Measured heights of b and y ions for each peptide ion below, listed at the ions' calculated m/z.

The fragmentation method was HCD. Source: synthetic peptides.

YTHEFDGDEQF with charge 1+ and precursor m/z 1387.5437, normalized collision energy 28
294.145 (82)(y2) 402.177 (483)(b3) 531.220 (1000)(b4) 678.288 (430)(b5) 793.315 (819)(b6) 850.337 (223)(b7) 857.331 (258)(y7) 965.364 (929)(b8)
986.374 (115)(y8) 1094.406 (781)(b9) 1123.433 (767)(y9) 1222.465 (736)(b10)

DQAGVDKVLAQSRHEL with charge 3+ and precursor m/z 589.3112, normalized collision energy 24
132.102 (37)(y1) 244.093 (509)(b2) 261.145 (14)(y2) 315.130 (117)(b3) 321.172 (6)(y5++) 372.151 (28)(b4) 385.201 (22)(y6++) 398.203 (18)(y3)
420.720 (28)(y7++) 463.751 (12)(b9++) 471.220 (19)(b5) 477.262 (23)(y8++) 526.796 (10)(y9++) 554.305 (33)(y4) 563.299 (58)(b11++) 590.844 (69)(y10++)
641.337 (56)(y5) 648.357 (118)(y11++) 684.865 (14)(b13++) 697.891 (59)(y12++) 714.342 (10)(b7) 726.402 (541)(y13++) 753.395 (76)(b14++) 761.920 (1000)(y14++)
769.395 (61)(y6) 813.410 (31)(b8) 817.916 (22)(b15++) 840.432 (68)(y7) 926.494 (18)(b9) 953.516 (35)(y8) 1052.585 (10)(y9)

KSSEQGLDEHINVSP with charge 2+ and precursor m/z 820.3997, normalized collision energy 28
116.071 (104)(y1) 203.103 (184)(y2) 216.134 (53)(b2) 432.209 (44)(b4) 556.254 (459)(b10++) 560.267 (56)(b5) 612.796 (241)(b11++) 669.818 (1000)(b12++)
719.352 (772)(b13++) 730.373 (54)(b7) 762.868 (803)(b14++) 845.400 (129)(b8) 974.443 (134)(b9) 1111.501 (99)(b10) 1224.585 (117)(b11)

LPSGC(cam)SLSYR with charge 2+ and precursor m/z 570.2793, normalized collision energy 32
175.119 (46)(y1) 211.144 (77)(b2) 298.176 (21)(b3) 338.182 (18)(y2) 355.198 (8)(b4) 393.184 (14)(y6++) 425.214 (63)(y3) 465.211 (12)(y8++)
513.737 (1000)(y9++) 515.228 (4)(b5) 538.298 (53)(y4) 602.260 (9)(b6) 625.330 (126)(y5) 715.344 (3)(b7) 785.361 (79)(y6) 842.383 (292)(y7)
929.415 (683)(y8) 1026.467 (176)(y9)

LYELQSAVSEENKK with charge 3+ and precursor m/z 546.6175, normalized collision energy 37
147.113 (307)(y1) 275.208 (231)(y2) 277.155 (340)(b2) 367.688 (76)(y6++) 389.251 (197)(y3) 406.197 (352)(b3) 417.222 (95)(y7++) 496.256 (53)(y9++)
518.293 (213)(y4) 519.281 (74)(b4) 560.286 (94)(y10++) 616.828 (41)(y11++) 647.336 (197)(y5) 647.340 (197)(b5) 681.349 (79)(y12++) 734.368 (1000)(y6)
734.372 (1000)(b6) 762.881 (71)(y13++) 833.436 (437)(y7) 904.473 (271)(y8) 904.477 (271)(b8) 991.505 (657)(y9) 991.509 (657)(b9) 1119.564 (126)(y10)
1232.648 (51)(y11)